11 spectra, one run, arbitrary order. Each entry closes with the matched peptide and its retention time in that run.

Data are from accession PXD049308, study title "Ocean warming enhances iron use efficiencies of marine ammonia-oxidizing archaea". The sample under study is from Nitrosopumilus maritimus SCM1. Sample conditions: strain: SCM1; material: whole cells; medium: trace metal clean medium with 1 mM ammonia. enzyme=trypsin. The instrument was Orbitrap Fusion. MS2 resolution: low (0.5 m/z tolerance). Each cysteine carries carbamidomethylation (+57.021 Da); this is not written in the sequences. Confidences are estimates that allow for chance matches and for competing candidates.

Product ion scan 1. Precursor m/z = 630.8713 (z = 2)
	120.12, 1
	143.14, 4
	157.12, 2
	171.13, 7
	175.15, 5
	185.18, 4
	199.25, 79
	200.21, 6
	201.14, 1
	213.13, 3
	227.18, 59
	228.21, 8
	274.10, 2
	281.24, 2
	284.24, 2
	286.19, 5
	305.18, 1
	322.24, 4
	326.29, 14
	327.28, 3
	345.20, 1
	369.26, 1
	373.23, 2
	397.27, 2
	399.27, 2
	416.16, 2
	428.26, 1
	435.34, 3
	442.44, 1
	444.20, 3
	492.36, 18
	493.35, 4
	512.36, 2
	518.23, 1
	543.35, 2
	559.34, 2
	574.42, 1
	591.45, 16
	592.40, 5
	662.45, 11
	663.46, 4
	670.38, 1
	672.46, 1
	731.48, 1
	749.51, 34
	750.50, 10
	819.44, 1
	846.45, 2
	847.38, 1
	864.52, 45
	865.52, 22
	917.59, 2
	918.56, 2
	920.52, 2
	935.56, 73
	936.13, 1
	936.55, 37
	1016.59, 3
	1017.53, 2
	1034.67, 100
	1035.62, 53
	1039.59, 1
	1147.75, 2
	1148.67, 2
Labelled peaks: 175.15 is y1 +R, 322.24 is y2 +F, 435.34 is y3 +L, 492.36 is y4 +G, 591.45 is y5 +V, 662.45 is y6 +A, 749.51 is y7 +S, 864.52 is y8 +D, 935.56 is y9 +A, 1034.67 is y10 +V, 227.18 is b2 +LI, 326.29 is b3 +V, 397.27 is b4 +A, 157.12 is y1-H2O, 917.59 is y9-H2O, 1016.59 is y10-H2O, 199.25 is a2, 493.35 is y4 isotope, 592.40 is y5 isotope, 663.46 is y6 isotope, 750.50 is y7 isotope, 865.52 is y8 isotope, 1035.62 is y10 isotope
Peptide candidates:
1. LIVADSAVGLFR	0.99
Elution time: 38.1 minutes

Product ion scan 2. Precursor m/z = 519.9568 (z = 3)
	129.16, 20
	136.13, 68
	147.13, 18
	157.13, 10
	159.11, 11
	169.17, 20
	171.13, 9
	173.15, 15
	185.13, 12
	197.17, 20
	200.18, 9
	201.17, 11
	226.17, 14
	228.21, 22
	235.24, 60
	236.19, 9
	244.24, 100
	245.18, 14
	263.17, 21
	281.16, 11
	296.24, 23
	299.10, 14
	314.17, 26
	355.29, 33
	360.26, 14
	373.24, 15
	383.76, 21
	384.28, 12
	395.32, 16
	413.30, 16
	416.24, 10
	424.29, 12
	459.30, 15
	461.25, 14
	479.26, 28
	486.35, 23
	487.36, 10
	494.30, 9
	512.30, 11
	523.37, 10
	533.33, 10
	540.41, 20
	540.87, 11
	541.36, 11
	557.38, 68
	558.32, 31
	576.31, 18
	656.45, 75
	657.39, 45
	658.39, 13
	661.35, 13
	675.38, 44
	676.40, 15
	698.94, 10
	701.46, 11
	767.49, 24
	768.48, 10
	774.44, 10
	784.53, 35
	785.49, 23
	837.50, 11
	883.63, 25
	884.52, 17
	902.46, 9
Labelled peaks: 147.13 is y1 +K, 244.24 is y2 +P, 373.24 is y3 +E, 486.35 is y4 +I, 557.38 is y5 +A, 656.45 is y6 +V, 784.53 is y7 +Q, 883.63 is y8 +V, 263.17 is b2 +YV, 479.26 is b4 +SE, 576.31 is b5 +P, 675.38 is b6 +V, 774.44 is b7 +V, 902.46 is b8 +Q, 129.16 is y1-H2O, 226.17 is y2-H2O, 355.29 is y3-H2O, 461.25 is b4-H2O, 235.24 is a2, 136.13 is imm Y, 558.32 is y5 isotope, 676.40 is b6 isotope, 785.49 is y7 isotope
Peptide candidates:
1. YVSEPVVQVAIEPK	0.99
Elution time: 26.0 minutes

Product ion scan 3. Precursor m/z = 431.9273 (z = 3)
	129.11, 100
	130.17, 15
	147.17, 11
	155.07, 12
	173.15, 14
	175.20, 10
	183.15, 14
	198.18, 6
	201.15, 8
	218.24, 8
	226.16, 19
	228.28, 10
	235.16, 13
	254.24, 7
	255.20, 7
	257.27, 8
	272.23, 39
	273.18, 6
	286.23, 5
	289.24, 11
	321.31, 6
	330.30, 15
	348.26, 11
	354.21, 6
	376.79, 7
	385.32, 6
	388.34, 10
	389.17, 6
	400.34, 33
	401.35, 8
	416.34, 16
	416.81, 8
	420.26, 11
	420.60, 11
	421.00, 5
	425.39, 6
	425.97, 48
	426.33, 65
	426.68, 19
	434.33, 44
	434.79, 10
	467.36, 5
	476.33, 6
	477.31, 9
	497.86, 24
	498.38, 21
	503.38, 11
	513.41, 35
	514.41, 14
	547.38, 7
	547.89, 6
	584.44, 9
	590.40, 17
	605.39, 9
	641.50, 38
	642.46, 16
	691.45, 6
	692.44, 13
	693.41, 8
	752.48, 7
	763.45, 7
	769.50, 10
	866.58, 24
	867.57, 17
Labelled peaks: 175.20 is y1 +R, 272.23 is y2 +P, 400.34 is y3 +K, 513.41 is y4 +L, 584.44 is y5 +A, 641.50 is y6 +G, 321.31 is y6++, 769.50 is y7 +Q, 385.32 is y7++, 866.58 is y8 +P, 497.86 is y9++ +K, 547.38 is y10++ +V, 201.15 is b2 +EA, 254.24 is y2-H2O, 752.48 is y7-NH3, 183.15 is b2-H2O, 692.44 is b7-H2O, 763.45 is b8-H2O, 173.15 is a2, 426.33 is parent-H2O+++, 401.35 is y3 isotope, 514.41 is y4 isotope, 642.46 is y6 isotope, 867.57 is y8 isotope
Peptide candidates:
1. EAVKPQGALKPR	0.99
Elution time: 5.2 minutes

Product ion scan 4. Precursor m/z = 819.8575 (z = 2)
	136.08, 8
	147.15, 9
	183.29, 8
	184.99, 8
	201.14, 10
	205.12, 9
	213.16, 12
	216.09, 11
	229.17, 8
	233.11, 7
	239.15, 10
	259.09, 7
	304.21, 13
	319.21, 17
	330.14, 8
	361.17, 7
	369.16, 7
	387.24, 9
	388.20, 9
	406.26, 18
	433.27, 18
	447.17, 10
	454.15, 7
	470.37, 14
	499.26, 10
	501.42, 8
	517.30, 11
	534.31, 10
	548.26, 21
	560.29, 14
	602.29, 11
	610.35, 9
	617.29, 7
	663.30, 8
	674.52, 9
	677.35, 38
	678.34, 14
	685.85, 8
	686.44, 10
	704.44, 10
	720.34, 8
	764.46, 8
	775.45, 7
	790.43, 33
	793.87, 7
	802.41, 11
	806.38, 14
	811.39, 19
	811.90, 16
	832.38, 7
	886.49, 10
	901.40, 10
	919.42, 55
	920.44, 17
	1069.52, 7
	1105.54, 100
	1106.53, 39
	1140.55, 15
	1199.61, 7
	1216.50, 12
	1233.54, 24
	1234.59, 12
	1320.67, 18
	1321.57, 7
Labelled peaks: 304.21 is y2 +ER, 433.27 is y3 +E, 548.26 is y4 +D, 677.35 is y5 +E, 790.43 is y6 +I, 919.42 is y7 +E, 1105.54 is y8 +W, 1233.54 is y9 +Q, 617.29 is y9++, 1320.67 is y10 +S, 205.12 is b2 +FG, 319.21 is b3 +N, 406.26 is b4 +S, 534.31 is b5 +Q, 720.34 is b6 +W, 901.40 is y7-H2O, 388.20 is b4-H2O, 517.30 is b5-NH3, 832.38 is b7-NH3, 678.34 is y5 isotope, 920.44 is y7 isotope, 1106.53 is y8 isotope, 1234.59 is y9 isotope, 1321.57 is y10 isotope
Peptide candidates:
1. FGNSQWEIEDEER	0.99
Elution time: 23.5 minutes

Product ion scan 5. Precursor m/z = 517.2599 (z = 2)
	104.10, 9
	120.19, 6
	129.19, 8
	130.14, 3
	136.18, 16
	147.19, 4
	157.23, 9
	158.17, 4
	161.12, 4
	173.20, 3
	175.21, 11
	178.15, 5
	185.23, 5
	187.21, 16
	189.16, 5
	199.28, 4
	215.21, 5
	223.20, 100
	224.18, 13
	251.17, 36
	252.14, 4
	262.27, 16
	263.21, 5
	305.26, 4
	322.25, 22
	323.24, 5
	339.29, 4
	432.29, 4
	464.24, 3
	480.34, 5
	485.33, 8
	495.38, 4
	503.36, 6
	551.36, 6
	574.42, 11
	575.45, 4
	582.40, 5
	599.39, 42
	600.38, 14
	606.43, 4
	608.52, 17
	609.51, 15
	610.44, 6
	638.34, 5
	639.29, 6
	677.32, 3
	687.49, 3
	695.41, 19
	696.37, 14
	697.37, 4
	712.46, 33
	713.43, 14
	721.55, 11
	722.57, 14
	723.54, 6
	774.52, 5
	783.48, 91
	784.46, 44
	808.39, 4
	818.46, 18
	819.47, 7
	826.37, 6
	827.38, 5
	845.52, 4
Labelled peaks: 175.21 is y1 +R, 485.33 is y3 +YF, 599.39 is y4 +N, 712.46 is y5 +I, 783.48 is y6 +A, 251.17 is b2 +SY, 157.23 is y1-H2O, 305.26 is y2-NH3, 582.40 is y4-NH3, 223.20 is a2, 322.25 is b3 or y2, 695.41 is b6-NH3 or y5-NH3, 120.19 is imm F, 136.18 is imm Y, 600.38 is y4 isotope, 713.43 is y5 isotope, 784.46 is y6 isotope
Peptide candidates:
1. SYAINYFR	0.99
Elution time: 25.1 minutes

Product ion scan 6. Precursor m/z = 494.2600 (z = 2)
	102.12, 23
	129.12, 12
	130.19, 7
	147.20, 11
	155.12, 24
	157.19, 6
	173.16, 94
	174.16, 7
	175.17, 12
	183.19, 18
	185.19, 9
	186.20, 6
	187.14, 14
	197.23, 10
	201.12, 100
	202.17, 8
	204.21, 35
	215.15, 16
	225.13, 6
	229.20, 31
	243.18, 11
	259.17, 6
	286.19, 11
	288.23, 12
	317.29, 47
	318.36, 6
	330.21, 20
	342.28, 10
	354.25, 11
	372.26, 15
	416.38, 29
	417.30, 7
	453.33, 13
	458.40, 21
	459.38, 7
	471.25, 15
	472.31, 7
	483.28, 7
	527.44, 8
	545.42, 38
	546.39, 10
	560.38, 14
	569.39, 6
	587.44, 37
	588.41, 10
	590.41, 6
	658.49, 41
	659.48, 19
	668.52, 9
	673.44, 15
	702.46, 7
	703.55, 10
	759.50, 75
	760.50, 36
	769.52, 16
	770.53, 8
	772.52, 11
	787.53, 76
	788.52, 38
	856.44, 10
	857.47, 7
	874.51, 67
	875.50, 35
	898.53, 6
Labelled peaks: 175.17 is y1 +R, 288.23 is y2 +L, 458.40 is y4 +GL, 587.44 is y5 +E, 702.46 is y6 +D, 759.50 is y7 +G, 874.51 is y8 +D, 229.20 is b2 +LD, 286.19 is b3 +G, 157.19 is y1-H2O, 201.12 is a2, 459.38 is y4 isotope, 588.41 is y5 isotope, 760.50 is y7 isotope, 875.50 is y8 isotope
Peptide candidates:
1. LDGDEGLLR	0.99
Elution time: 17.5 minutes

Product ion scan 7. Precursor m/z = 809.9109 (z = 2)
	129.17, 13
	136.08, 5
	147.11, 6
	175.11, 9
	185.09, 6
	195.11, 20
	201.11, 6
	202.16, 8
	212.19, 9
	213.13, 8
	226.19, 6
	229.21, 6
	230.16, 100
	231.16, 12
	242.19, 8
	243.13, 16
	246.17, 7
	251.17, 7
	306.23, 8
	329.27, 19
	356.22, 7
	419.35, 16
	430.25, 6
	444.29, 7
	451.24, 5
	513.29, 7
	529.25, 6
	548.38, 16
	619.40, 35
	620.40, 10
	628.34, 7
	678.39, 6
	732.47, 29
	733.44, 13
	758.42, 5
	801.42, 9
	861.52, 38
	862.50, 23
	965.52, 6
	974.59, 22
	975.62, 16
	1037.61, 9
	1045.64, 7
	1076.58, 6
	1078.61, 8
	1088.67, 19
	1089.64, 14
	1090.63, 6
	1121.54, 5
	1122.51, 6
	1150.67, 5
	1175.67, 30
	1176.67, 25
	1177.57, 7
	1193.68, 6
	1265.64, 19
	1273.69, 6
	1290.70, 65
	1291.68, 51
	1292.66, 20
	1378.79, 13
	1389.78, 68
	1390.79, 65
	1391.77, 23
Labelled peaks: 175.11 is y1 +R, 306.23 is y2 +M, 419.35 is y3 +I, 548.38 is y4 +E, 619.40 is y5 +A, 732.47 is y6 +I, 861.52 is y7 +E, 974.59 is y8 +L, 1088.67 is y9 +N, 1175.67 is y10 +S, 1290.70 is y11 +D, 1389.78 is y12 +V, 230.16 is b2 +TQ, 329.27 is b3 +V, 444.29 is b4 +D, 758.42 is b7 +SNL, 1273.69 is y11-NH3, 212.19 is b2-H2O, 513.29 is b5-H2O, 628.34 is b6-NH3, 202.16 is a2, 620.40 is y5 isotope, 733.44 is y6 isotope, 862.50 is y7 isotope, 975.62 is y8 isotope, 1089.64 is y9 isotope, 1176.67 is y10 isotope, 1291.68 is y11 isotope, 1390.79 is y12 isotope
Peptide candidates:
1. TQVDSNLEIAEIMR	0.99
Elution time: 35.5 minutes

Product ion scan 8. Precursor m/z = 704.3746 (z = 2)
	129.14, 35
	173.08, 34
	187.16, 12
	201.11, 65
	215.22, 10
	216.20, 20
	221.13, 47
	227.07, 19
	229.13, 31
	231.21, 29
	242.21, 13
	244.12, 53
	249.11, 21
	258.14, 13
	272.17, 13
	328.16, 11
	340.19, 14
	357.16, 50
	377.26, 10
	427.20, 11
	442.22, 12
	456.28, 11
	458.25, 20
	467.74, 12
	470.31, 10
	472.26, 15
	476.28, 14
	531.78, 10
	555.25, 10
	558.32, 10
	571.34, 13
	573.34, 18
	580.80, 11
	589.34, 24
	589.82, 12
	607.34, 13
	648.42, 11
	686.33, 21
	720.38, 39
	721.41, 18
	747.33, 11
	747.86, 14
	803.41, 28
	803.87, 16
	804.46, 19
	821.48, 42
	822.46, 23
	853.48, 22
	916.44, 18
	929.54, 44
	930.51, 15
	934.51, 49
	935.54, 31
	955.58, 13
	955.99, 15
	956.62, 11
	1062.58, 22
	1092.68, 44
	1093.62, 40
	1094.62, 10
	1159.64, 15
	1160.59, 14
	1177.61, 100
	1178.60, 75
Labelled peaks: 231.21 is y2 +IV, 1159.64 is y10, 249.11 is b2 +TF, 377.26 is b3 +K, 607.34 is b5 +DD, 720.38 is b6 +L, 821.48 is b7 +T, 934.51 is b8 +L, 1062.58 is b9 +Q, 1177.61 is b10 +D, 456.28 is y4-H2O, 589.34 is b5-H2O, 803.41 is b7-H2O, 221.13 is a2, 916.44 is y8 or b8-H2O, 721.41 is b6 isotope, 822.46 is b7 isotope, 935.54 is b8 isotope, 1178.60 is b10 isotope
Peptide candidates:
1. TFKDDLTLQDIV	0.99
Elution time: 41.4 minutes

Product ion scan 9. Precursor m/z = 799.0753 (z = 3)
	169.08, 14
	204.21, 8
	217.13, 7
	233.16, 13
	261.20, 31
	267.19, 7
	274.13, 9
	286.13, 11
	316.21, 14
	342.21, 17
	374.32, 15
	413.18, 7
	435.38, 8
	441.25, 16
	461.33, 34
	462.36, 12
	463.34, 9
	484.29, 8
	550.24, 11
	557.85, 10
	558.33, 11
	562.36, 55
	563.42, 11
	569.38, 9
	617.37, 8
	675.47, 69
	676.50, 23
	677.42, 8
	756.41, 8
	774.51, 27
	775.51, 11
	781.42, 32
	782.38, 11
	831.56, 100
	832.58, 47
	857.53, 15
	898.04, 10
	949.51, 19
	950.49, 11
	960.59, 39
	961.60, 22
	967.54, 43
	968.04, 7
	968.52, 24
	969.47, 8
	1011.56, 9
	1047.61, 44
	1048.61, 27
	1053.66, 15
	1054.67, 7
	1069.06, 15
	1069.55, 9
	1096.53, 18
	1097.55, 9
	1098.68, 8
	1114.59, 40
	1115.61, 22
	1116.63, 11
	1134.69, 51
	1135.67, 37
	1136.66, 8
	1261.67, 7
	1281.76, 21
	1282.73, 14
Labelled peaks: 204.21 is y2 +GK, 261.20 is y3 +G, 374.32 is y4 +L, 461.33 is y5 +S, 562.36 is y6 +T, 675.47 is y7 +L, 774.51 is y8 +V, 831.56 is y9 +G, 960.59 is y10 +E, 1047.61 is y11 +S, 1134.69 is y12 +S, 1281.76 is y13 +F, 967.54 is b9, 484.29 is b9++, 1114.59 is b10 +F, 557.85 is b10++, 1261.67 is b11 +F, 968.04 is b18++, 1011.56 is b19++ +S, 342.21 is b3-NH3, 781.42 is b7-H2O, 949.51 is b9-H2O, 1096.53 is b10-H2O or b21++, 462.36 is y5 isotope, 563.42 is y6 isotope, 676.50 is y7 isotope, 775.51 is y8 isotope, 832.58 is y9 isotope, 961.60 is y10 isotope, 1048.61 is y11 isotope, 1115.61 is b10 isotope, 1135.67 is y12 isotope, 1282.73 is y13 isotope
Peptide candidates:
1. ETKPEDVPAFFSSEGVLTSLGGK	0.99
Elution time: 43.9 minutes

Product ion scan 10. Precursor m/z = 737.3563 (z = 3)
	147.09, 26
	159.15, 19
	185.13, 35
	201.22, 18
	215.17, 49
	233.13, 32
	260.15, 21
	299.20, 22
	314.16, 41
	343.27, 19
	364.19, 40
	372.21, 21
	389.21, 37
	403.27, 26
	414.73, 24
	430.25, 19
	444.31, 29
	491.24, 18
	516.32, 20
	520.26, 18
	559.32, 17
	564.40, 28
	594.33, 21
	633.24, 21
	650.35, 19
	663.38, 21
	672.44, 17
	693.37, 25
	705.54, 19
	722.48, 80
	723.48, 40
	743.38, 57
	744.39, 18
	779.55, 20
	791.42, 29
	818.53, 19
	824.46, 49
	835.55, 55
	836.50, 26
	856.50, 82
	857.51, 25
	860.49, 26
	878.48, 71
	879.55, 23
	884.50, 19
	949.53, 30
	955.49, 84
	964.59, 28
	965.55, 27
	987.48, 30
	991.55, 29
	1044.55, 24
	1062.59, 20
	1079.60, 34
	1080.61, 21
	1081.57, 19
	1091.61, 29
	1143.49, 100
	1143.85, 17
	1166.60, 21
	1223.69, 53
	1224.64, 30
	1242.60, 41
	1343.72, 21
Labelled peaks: 147.09 is y1 +K, 260.15 is y2 +L, 444.31 is y4 +AL, 559.32 is y5 +D, 722.48 is y6 +Y, 835.55 is y7 +I, 964.59 is y8 +E, 1079.60 is y9 +D, 1166.60 is y10 +S, 1223.69 is y11 +G, 672.44 is b7, 743.38 is b8 +A, 372.21 is b8++, 856.50 is b9 +L, 987.48 is b10 +M, 1044.55 is b11 +G, 818.53 is y7-NH3, 1062.59 is y9-NH3, 723.48 is y6 isotope, 744.39 is b8 isotope, 836.50 is y7 isotope, 857.51 is b9 isotope, 1080.61 is y9 isotope, 1224.64 is y11 isotope
Peptide candidates:
1. AAM(ox)SHTGALMGSDEIYDALLK	0.98
Elution time: 39.6 minutes

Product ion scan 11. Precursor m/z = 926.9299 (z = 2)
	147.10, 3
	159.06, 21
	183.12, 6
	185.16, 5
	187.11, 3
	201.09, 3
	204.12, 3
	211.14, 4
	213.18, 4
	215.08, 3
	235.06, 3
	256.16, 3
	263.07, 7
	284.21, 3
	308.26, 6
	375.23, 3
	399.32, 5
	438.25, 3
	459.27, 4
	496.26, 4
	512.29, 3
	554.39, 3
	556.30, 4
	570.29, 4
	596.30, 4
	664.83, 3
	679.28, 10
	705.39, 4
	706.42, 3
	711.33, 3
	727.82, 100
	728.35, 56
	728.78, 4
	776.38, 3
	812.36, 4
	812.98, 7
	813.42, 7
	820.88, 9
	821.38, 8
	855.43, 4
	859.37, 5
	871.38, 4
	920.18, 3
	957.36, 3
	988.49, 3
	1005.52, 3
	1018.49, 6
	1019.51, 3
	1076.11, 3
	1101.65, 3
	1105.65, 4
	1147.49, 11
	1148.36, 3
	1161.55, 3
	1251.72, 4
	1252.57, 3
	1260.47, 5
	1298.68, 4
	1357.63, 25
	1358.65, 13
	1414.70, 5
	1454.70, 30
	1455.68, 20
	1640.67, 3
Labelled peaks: 147.10 is y1 +K, 204.12 is y2 +G, 596.30 is y5 +TCM, 711.33 is y6 +D, 871.38 is y7 +C, 1018.49 is y8 +F, 1147.49 is y9 +E, 1357.63 is y11 +PI, 679.28 is y11++, 1454.70 is y12 +P, 727.82 is y12++, 1640.67 is y13 +W, 820.88 is y13++, 213.18 is b2 +IV, 399.32 is b3 +W, 496.26 is b4 +P, 187.11 is y2-NH3, 185.16 is a2, 159.06 is imm W, 1019.51 is y8 isotope, 1148.36 is y9 isotope, 1455.68 is y12 isotope
Peptide candidates:
1. IVWPPIEFCDTCMGK	0.99
Elution time: 44.3 minutes